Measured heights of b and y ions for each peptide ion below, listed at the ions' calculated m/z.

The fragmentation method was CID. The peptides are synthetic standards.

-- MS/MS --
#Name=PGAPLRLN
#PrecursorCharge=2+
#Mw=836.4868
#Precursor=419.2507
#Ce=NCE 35
m/z|intensidade|atribuição
133.061|1|y1
155.081|34|b2
226.119|58|b3
246.145|2|y2
296.682|5|b6++
306.695|9|y5++
323.171|4|b4
342.214|15|y6++
353.224|13|b7++
402.246|19|y3
515.330|3|y4
592.357|3|b6
612.383|100|y5
683.420|20|y6
705.441|4|b7
740.441|24|y7

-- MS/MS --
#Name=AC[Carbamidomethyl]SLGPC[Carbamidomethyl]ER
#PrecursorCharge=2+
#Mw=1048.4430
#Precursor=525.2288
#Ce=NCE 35
m/z|intensidade|atribuição
175.119|2|y1
232.075|26|b2
281.126|2|y4++
304.162|2|y2
319.107|14|b3
409.695|3|y7++
432.191|16|b4
489.213|21|b5
561.245|40|y4
618.266|100|y5
731.350|24|y6
746.296|1|b7
818.383|85|y7
875.339|3|b8

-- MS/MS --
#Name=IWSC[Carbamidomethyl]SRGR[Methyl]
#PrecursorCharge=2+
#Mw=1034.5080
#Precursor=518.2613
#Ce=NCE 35
m/z|intensidade|atribuição
189.135|29|y1
245.148|5|y4++
246.156|33|y2
300.171|61|b2
325.164|12|y5++
368.680|65|y6++
387.203|14|b3
402.257|9|y3
424.198|19|b7++
461.719|100|y7++
489.289|25|y4
547.233|4|b4
634.265|11|b5
649.320|9|y5
736.352|42|y6
790.366|20|b6
847.388|27|b7
922.431|6|y7

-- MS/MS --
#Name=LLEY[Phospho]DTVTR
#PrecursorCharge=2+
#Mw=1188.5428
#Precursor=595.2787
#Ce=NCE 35
m/z|intensidade|atribuição
175.119|2|y1
227.175|22|b2
276.167|19|y2
356.218|7|b3
375.235|12|y3
476.283|18|y4
482.195|51|y7++
538.737|54|y8++
591.310|2|y5
714.275|9|b5
815.322|3|b6
834.339|42|y6
914.391|8|b7
963.382|100|y7
1015.438|3|b8
1076.466|3|y8

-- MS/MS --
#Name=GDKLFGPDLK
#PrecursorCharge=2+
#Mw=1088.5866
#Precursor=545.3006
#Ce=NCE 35
m/z|intensidade|atribuição
260.197|70|y2
265.153|4|y5++
301.151|5|b3
375.224|1|y3
414.235|39|b4
415.706|7|b8++
459.276|45|y8++
472.277|8|y4
516.790|3|y9++
529.298|49|y5
561.303|24|b5
618.325|6|b6
676.366|95|y6
789.451|50|y7
830.404|100|b8
917.545|1|y8
943.488|9|b9